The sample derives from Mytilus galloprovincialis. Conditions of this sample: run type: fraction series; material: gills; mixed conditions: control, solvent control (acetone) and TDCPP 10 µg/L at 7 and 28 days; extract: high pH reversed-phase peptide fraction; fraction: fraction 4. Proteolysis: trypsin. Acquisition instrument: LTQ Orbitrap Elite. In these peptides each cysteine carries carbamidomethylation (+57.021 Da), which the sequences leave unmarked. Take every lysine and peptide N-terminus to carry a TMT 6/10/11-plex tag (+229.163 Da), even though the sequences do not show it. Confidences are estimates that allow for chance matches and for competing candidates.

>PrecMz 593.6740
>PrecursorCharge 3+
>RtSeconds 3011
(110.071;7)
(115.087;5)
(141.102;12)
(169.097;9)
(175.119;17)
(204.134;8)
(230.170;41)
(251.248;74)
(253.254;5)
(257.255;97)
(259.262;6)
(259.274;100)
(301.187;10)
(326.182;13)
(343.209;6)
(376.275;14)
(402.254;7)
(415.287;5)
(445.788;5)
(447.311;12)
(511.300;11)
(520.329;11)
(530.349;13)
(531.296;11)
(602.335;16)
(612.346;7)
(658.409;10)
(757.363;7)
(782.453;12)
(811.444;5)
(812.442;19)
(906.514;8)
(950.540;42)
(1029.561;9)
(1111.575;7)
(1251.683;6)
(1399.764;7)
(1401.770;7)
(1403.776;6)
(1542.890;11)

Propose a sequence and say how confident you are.
ETAAARPAAVTPAPAR 0.99

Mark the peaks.
y1 +R 175.119
y3 +PA 343.209
y5 +PA 511.300
y6 +T 612.346
y8 +AV 782.453
y10 +PA 950.540
b3 +ETA 531.296
b4 +A 602.335
y3-17 326.182
y15-17 1403.776
b6-17 812.442
b11-17 1251.683
intact tag 230.170

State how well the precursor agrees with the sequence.
Calc. m/z 593.6740, error 0.0 ppm.

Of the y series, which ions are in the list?
y1, y3, y5, y6, y8 and y10.

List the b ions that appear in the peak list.
b3 and b4.

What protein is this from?
RRM domain-containing protein (MGAL_10B020971, A0A8B6BZT7), residues 469 to 484.